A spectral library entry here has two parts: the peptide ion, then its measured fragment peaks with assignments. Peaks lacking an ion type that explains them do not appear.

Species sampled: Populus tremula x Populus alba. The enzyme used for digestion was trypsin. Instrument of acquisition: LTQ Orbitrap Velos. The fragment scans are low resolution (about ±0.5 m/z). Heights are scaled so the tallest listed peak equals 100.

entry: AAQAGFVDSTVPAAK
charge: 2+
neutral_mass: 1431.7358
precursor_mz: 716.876
productMz: [386.18,1029.53,887.59,1047.53,788.40,1030.50,1091.56,645.48,387.21,1048.58,888.57,546.32,789.50,1034.66,1092.73,485.29,1162.64,707.95,673.44,646.38,1163.74,760.41,948.47,1035.63,399.19,342.13,628.37,930.38,949.53,547.39,847.46,486.28,627.35,1286.76,271.10,1287.72,529.31,1215.70,761.40,218.07,1216.71]
intensity: [100,61,50,42,41,31,30,29,23,22,22,21,19,15,15,14,13,12,12,11,11,11,10,8,7,7,6,6,5,5,5,5,5,5,4,4,4,3,3,2,2]
ann: ["y4","b11-H2O","y9","b11","y8","b11-H2O iso1","y11","b7","y4 iso1","b11 iso1","y9 iso1","b6","y8 iso1","y10","y11 iso1","y5","y12","p-H2O++","y7","b7 iso1","y12 iso1","b8","b10","y10 iso1","b5","b4","b7-NH3","b10-H2O","b10 iso1","b6 iso1","b9","y5 iso1","b7-H2O","b14","b3","b14 iso1","b6-NH3","b13","b8 iso1","y2","b13 iso1"]
Conf.: 0.99